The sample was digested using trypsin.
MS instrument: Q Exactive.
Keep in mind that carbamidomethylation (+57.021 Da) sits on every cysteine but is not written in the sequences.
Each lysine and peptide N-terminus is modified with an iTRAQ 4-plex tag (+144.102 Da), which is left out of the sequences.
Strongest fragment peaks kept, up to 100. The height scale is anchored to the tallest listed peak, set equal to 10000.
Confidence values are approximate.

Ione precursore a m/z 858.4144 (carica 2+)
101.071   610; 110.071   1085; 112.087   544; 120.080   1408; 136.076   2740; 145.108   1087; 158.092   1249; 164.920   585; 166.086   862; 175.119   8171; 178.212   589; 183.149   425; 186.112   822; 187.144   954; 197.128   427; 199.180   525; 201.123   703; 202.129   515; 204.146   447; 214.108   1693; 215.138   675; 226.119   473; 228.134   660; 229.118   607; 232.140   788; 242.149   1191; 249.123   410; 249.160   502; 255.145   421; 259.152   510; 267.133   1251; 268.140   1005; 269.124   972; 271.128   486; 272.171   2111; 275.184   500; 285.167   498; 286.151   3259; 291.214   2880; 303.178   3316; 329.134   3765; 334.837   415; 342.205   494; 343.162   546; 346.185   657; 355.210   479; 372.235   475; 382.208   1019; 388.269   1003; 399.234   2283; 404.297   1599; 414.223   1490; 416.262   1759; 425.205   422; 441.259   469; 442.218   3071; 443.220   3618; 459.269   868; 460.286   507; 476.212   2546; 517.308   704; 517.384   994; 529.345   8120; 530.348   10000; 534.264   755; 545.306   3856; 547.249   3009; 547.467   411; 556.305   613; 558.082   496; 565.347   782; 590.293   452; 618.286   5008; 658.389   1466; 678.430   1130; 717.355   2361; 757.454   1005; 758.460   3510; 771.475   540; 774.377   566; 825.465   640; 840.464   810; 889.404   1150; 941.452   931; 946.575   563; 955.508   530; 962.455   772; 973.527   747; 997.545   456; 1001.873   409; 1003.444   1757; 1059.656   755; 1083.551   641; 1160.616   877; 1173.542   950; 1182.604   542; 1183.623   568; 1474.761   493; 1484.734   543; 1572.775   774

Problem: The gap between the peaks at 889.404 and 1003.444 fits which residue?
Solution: They sit 114.040 apart, and that matches asparagine (N) (residue mass 114.043).

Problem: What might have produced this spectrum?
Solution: DTDAAVGDNIGYITF (firm)

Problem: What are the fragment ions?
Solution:
166.086: y1
267.133: y2
476.212: b3
547.249: b4
618.286: b5
717.355: b6
774.377: b7
889.404: b8
1003.444: b9
1173.542: b11
249.123: y2-18
232.140: a1
590.293: a5
120.080: imm(F)
136.076: imm(Y)
145.108: whole tag

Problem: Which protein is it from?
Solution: Actin-related protein 2/3 complex subunit 2 (Arpc2, Q9CVB6), residues 211 to 225.

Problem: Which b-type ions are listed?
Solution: b3, b4, b5, b6, b7, b8, b9 and b11.

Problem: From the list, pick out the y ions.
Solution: y1 and y2.

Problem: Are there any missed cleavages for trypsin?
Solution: None present.